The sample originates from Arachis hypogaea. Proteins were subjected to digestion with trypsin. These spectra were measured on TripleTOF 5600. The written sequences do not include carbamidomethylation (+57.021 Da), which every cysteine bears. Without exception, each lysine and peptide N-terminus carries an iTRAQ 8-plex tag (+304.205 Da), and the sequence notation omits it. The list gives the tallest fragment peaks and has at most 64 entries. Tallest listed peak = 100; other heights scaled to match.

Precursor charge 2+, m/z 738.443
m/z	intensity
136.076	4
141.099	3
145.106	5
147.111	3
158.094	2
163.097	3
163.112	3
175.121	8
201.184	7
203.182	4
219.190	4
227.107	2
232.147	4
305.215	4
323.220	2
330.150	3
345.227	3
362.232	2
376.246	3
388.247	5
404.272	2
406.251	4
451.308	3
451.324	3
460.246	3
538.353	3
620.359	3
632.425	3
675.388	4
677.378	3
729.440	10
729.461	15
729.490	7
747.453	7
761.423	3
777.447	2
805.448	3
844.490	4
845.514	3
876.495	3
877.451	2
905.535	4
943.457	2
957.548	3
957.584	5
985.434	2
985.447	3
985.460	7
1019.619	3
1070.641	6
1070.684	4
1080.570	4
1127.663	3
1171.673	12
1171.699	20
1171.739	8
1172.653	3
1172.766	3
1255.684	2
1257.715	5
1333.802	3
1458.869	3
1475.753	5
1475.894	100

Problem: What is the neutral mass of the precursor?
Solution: First m/z − 1.00728, then × 2: 1474.871 Da.

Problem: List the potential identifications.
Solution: TLLDTGIIAVR
How sure: 0.99
Close rivals: n/a

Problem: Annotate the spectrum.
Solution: {"158.094": "y1-17", "175.121": "y1", "305.215": "tag ion", "345.227": "y3", "632.425": "b3", "729.440": "b4-18", "729.461": "y7", "747.453": "b4", "844.490": "y8", "905.535": "b6", "957.584": "y9", "1070.641": "y10"}

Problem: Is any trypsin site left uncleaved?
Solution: There are none.

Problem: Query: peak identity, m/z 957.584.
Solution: m/z 957.584 is identified as y9, representing the last 9 residues (LDTGIIAVR), charge 1+.